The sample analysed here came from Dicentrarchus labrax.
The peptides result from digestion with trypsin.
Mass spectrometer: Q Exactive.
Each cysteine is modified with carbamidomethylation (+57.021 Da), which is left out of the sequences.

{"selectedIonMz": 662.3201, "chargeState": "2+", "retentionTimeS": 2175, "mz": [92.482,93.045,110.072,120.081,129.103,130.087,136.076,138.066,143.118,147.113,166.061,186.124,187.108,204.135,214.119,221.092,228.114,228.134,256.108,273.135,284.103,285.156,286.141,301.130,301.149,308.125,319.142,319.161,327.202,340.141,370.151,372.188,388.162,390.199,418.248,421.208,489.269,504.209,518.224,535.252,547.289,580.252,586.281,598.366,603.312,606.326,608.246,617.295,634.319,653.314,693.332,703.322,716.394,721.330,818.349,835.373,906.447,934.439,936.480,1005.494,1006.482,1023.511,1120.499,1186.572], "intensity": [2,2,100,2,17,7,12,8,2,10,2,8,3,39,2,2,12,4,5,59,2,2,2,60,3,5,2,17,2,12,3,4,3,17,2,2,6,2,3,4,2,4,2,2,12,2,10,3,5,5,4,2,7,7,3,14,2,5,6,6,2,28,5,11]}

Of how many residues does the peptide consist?
12 residues in total.

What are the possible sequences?
HYSGYLNVADGK - almost certain

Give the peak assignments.
110.072 → imm H
301.130 → b2
273.135 → a2
204.135 → y2
1023.511 → y10
129.103 → y1-H2O
390.199 → y4
319.161 → y3
835.373 → b7
136.076 → imm Y
603.312 → y6
1186.572 → y11
608.246 → b5
147.113 → y1
186.124 → y2-H2O
716.394 → y7
130.087 → y1-NH3
721.330 → b6
936.480 → y9
489.269 → y5
934.439 → b8
308.125 → internal YSG
653.314 → precursor-H2O^2
1120.499 → b10
693.332 → a6
372.188 → y4-H2O
228.134 → internal LN
580.252 → a5
388.162 → b3
187.108 → y2-NH3
301.149 → y3-H2O
370.151 → b3-H2O
818.349 → b7-NH3
286.141 → internal VAD
906.447 → a8
421.208 → internal SGYL
214.119 → internal NV
327.202 → internal LNV
1006.482 → y10-NH3
703.322 → b6-H2O
285.156 → internal NVA
586.281 → y6-NH3
221.092 → internal GY

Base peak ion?
The m/z 110.072 peak is imm H, meaning the immonium ion of histidine.

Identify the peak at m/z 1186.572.
m/z 1186.572 is due to y11, that is, the last 11 residues (YSGYLNVADGK), charge 1+.